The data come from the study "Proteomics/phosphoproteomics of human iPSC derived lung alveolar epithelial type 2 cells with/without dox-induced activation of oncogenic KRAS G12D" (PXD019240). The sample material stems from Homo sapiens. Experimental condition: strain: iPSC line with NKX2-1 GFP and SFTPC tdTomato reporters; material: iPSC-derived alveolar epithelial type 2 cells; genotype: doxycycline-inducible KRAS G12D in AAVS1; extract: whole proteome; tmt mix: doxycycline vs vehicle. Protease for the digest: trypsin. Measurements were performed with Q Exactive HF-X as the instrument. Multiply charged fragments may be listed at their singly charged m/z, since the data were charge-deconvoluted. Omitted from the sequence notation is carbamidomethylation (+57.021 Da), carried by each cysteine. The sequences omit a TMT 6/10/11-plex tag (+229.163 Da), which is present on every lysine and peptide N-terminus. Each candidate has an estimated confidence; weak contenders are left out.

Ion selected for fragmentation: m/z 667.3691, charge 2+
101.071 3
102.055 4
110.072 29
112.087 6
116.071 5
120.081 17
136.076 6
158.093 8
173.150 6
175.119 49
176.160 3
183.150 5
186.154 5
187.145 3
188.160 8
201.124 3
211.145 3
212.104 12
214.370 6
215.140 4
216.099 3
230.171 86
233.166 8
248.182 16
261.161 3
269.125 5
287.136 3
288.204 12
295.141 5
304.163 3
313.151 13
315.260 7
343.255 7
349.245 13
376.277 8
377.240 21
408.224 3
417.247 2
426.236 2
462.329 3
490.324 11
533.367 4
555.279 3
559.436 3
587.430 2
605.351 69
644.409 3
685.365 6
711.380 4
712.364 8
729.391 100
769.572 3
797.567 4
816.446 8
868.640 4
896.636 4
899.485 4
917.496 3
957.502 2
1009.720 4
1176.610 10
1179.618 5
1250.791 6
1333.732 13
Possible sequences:
#1 FLDPNTLER, probability 99%
PTMs: only the fixed ones; Formula: C57[13C]4H97N14[15N]O18; Explained intensity: 70%; Protein: Epiplakin (EPPK1, P58107); Protein positions: 200-208; Species: Homo sapiens
Assigned peaks: 175.119 y1, 304.163 y2, 417.247 y3, 729.391 y6, 957.502 y8, 377.240 b1, 490.324 b2, 605.351 b3, 816.446 b5, 917.496 b6, 158.093 y1-NH3, 287.136 y2-NH3, 711.380 y6-H2O, 712.364 y6-NH3, 899.485 b6-H2O, 349.245 a1, 462.329 a2, 1333.732 prec, 187.145 int TL-CO, 212.104 int PN, 215.140 int TL, 216.099 int NT, 295.141 int PNT-H2O, 313.151 int PNT, 426.236 int PNTL, 555.279 int PNTLE, 102.055 imm E, 112.087 imm R-NH3, 120.081 imm F, 230.171 tag ion